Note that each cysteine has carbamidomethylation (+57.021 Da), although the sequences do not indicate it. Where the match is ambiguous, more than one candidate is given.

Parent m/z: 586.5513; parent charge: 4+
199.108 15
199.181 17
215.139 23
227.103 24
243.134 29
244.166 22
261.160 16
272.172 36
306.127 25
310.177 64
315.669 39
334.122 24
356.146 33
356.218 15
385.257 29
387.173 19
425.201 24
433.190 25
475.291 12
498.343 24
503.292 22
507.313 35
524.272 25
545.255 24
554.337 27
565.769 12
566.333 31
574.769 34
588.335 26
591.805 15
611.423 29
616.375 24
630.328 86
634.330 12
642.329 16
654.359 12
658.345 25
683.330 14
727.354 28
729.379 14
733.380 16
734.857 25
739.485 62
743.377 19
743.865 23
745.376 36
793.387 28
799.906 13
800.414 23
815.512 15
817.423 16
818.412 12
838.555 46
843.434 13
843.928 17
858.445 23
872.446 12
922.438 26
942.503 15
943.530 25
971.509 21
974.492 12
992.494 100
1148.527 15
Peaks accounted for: y2 at 310.177, int PEE at 356.146, y3 at 425.201, y4 at 524.272, b5 at 545.255, y10^2 at 634.330, b6 at 658.345, b7-H2O at 727.354, y11-NH3^2 at 734.857, y11^2 at 743.377, b7 at 745.376, y12^2 at 799.906, y12^2 13C at 800.414, y13^2 at 843.434, y13^2 13C at 843.928, b8 at 858.445, y8-H2O at 974.492, y8 at 992.494
Top hit: SAEKEISLW[+31.9898]FKPEELVDYK (confidence 0.90)
PTMs: dioxidation on W9 | Chemical formula: C108H163N23O35 | Theoretical neutral mass: 2342.1682 Da | Precursor mass error: +3.4 ppm | Cleavages seen: 9 of 18 | Source protein: Nucleoside diphosphate kinase B (NME2, P22392) | Residues: 125-143 | Organism: Homo sapiens | Precursor neutral mass: 2342.176 Da | Stretches of unproven order: S1-E5, F10-K11, P12-L15, Y18-K19

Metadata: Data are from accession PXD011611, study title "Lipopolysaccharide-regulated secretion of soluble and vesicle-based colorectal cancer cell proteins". The sample material stems from Homo sapiens. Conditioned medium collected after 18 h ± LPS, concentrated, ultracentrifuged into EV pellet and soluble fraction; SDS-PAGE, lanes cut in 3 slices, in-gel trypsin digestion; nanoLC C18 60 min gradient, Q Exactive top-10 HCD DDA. Sample details: health: colorectal cancer. The peptides come from proteins digested with trypsin. The instrument was Q Exactive, and the fragmentation method was HCD.